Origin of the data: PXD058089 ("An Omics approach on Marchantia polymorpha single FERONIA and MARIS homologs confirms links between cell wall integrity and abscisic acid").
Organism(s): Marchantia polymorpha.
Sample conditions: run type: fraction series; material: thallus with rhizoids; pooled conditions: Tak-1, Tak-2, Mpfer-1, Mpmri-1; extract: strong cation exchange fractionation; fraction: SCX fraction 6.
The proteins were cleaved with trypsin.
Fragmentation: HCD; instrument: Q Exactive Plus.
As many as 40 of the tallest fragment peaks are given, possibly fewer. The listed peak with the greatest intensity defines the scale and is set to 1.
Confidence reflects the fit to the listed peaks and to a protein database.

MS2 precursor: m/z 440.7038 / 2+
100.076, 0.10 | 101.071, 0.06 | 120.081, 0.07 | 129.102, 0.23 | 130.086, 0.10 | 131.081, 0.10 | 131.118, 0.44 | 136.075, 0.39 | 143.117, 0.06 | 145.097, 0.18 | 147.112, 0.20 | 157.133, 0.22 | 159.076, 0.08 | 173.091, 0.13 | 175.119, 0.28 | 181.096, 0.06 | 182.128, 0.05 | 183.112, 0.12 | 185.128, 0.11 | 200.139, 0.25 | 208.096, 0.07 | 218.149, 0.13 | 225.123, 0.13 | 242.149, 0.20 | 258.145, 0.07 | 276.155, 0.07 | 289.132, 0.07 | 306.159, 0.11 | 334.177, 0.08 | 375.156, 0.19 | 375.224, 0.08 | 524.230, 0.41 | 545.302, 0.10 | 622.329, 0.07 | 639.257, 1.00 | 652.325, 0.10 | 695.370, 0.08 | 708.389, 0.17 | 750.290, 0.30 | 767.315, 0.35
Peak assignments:
639.257: y5
524.230: y4
767.315: y6
750.290: y6-NH3
175.119: y1
242.149: b2
375.156: y6-H2O++
225.123: b2-NH3
306.159: y2
289.132: y2-NH3
101.071: imm(Q)
Assignment: LQDSMMR
Confidence in the match: firm
Chemical formula: C34H61N11O12S2
Error: -1.4 ppm
Matched intensity: 44%
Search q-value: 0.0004
Observed mass: 879.393 Da
Order not shown by the fragments: S4-M5